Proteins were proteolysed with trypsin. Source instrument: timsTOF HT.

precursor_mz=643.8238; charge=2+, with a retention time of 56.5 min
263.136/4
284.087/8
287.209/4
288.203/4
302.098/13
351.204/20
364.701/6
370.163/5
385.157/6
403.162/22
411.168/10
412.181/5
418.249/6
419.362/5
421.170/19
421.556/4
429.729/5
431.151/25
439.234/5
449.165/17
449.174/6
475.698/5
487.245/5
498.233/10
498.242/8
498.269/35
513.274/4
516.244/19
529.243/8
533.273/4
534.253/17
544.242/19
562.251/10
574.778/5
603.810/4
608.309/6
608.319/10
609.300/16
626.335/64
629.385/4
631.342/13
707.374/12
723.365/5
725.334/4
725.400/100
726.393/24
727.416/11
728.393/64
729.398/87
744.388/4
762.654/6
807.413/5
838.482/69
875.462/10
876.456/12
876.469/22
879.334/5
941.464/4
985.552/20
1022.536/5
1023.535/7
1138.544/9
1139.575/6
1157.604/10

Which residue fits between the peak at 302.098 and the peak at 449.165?
They sit 147.067 apart, and that matches phenylalanine (F) (residue mass 147.068).

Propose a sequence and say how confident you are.
EGDFIVQFFGK [0.99]

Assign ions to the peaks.
y6 725.400, y7 838.482, y5 626.335, y4 498.269, b4-H2O 431.151, y8 985.552, y3 351.204, a4 421.170, b5-H2O 544.242, b4 449.165, a5 534.253, y5-NH3 609.300, b3 302.098, b5 562.251, y10 1157.604, b3-H2O 284.087, y10-H2O 1139.575
Probable co-eluting peptide: FDFFPVDELR, charge 2, m/z 642.82; its peaks: y2 288.203, y5 631.342, y6 728.393, y7 875.462, y8 1022.536